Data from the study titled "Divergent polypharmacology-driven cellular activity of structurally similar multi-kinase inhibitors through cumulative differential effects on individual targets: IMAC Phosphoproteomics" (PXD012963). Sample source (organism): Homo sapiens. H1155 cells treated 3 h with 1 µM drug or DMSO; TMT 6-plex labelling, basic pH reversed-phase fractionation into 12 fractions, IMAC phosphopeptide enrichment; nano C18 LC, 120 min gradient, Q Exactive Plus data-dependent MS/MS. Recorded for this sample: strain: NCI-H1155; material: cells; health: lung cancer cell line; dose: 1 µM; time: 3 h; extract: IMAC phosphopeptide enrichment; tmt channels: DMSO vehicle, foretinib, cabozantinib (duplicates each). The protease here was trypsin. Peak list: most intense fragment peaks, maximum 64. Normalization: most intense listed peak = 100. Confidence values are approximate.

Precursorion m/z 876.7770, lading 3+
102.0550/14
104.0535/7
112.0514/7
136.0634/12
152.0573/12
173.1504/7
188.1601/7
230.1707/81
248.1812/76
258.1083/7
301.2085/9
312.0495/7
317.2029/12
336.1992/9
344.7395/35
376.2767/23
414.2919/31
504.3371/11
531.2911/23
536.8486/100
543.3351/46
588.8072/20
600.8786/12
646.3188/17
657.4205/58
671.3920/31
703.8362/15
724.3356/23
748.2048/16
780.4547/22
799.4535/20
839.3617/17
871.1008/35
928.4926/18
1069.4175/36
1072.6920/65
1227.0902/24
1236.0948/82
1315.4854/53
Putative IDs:
- (+229.16)-SYEDDDDMDLQPNK(+229.16)QK(+229.16) [99%]
Bonds covered: 9 of 15 | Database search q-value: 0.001
Fragment ions:
102.0550/14 (imm E)
104.0535/7 (imm M)
112.0514/7 (unassigned)
136.0634/12 (unassigned)
152.0573/12 (unassigned)
173.1504/7 (unassigned)
188.1601/7 (unassigned)
230.1707/81 (whole tag)
248.1812/76 (unassigned)
258.1083/7 (unassigned)
301.2085/9 (unassigned)
312.0495/7 (unassigned)
317.2029/12 (b1+)
336.1992/9 (unassigned)
344.7395/35 (unassigned)
376.2767/23 (y1+)
414.2919/31 (unassigned)
504.3371/11 (y2+)
531.2911/23 (unassigned)
536.8486/100 (y5++)
543.3351/46 (unassigned)
588.8072/20 (unassigned)
600.8786/12 (y6++)
646.3188/17 (unassigned)
657.4205/58 (y7++)
671.3920/31 (unassigned)
703.8362/15 (unassigned)
724.3356/23 (b4+)
748.2048/16 (unassigned)
780.4547/22 (y9++)
799.4535/20 (unassigned)
839.3617/17 (b5+)
871.1008/35 (prec-NH3+++)
928.4926/18 (unassigned)
1069.4175/36 (b7+)
1072.6920/65 (y5+)
1227.0902/24 (unassigned)
1236.0948/82 (unassigned)
1315.4854/53 (b9+)